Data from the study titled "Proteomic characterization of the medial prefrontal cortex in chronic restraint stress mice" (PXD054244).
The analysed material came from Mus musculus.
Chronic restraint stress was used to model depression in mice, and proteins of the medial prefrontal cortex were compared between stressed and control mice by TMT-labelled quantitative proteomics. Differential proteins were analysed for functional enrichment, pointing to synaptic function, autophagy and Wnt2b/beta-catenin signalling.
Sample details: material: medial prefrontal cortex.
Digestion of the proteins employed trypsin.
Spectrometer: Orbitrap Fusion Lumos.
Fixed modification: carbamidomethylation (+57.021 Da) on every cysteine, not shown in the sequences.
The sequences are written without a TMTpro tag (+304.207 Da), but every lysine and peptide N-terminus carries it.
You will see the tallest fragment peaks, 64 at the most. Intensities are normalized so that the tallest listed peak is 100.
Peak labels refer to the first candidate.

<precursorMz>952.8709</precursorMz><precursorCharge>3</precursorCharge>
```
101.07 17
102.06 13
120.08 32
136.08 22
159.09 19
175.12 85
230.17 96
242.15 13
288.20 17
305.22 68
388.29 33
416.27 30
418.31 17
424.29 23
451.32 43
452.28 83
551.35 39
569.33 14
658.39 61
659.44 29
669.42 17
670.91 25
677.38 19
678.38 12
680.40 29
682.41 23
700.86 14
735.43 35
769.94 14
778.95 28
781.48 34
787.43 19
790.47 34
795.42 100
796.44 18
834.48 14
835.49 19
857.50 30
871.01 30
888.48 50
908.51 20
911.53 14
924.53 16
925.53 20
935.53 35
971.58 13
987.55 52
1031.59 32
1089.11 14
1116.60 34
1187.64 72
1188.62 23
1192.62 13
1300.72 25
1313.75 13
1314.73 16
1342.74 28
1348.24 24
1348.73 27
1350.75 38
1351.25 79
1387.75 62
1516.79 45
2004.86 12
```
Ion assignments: 795.42 = b4, 175.12 = y1, 452.28 = b1, 1187.64 = y10, 305.22 = whole tag, 1387.75 = y12, 658.39 = y5, 987.55 = y8, 888.48 = y7, 1516.79 = y13, 551.35 = b2, 935.53 = b11^2+, 735.43 = b7^2+, 790.47 = int. EDLK, 1116.60 = y9, 120.08 = imm F, 1031.59 = y15^2+, 416.27 = y3, 871.01 = b10^2+, 680.40 = b3, 778.95 = b8^2+, 670.91 = b6^2+, 1300.72 = y11, 424.29 = a1, 908.51 = b5, 835.49 = b9^2+, 787.43 = y6, 101.07 = imm Q, 288.20 = y2, 1089.11 = y16^2+, 769.94 = b8-H2O^2+, 102.06 = imm E, 242.15 = int. QI
Top hit: FVEDLKESIAEVTELEQIR (99%)
Formula: C115[13C]14H212N26[15N]4O41 | Theoretical neutral mass: 2855.5777 Da | Backbone bonds with an ion: 17 of 18 | Species: Mus musculus | Order taken from the database: L15-E16